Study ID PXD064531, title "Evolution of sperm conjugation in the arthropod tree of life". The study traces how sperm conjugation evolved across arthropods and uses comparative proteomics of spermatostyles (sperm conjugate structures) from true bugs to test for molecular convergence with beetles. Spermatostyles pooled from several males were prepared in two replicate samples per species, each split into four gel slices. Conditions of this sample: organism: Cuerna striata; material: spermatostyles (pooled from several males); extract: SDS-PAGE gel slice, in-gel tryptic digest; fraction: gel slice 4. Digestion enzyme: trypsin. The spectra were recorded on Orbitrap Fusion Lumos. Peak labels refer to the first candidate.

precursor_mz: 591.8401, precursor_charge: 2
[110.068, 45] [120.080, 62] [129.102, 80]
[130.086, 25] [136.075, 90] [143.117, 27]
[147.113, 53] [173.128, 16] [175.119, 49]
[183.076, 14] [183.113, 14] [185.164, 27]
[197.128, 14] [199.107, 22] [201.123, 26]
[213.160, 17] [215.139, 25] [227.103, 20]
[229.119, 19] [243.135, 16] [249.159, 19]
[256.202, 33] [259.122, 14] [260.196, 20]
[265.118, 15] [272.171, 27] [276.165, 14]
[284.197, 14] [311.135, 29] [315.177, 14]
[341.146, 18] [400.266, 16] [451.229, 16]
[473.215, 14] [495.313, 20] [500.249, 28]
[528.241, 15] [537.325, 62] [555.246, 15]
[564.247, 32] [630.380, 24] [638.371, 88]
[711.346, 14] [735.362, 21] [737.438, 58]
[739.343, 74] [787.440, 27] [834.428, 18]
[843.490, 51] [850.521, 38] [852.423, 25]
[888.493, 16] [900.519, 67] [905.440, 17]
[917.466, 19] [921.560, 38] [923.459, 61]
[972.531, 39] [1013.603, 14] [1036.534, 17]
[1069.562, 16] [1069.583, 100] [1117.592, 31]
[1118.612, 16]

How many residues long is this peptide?
A total of 11 residues.

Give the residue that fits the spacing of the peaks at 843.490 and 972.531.
The step is 129.041; glutamate (E) has residue mass 129.043 and matches it.

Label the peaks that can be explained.
147.113 [y1 +K], 260.196 [y2 +L], 630.380 [y6], 843.490 [y8 +NV], 972.531 [y9 +E], 1069.583 [y10 +P], 129.102 [y1-18], 130.086 [y1-17], 834.428 [b8-18]

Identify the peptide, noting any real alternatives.
LPENVDIAALK (confident)

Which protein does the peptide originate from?
SHSP domain-containing protein (g.21193, A0A1B6FS92, Cuerna arida), residues 119 to 129.

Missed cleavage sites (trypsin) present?
Zero missed sites.

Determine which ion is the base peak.
Peak m/z 1069.583 -> y10: the last 10 residues (PENVDIAALK), charge 1+.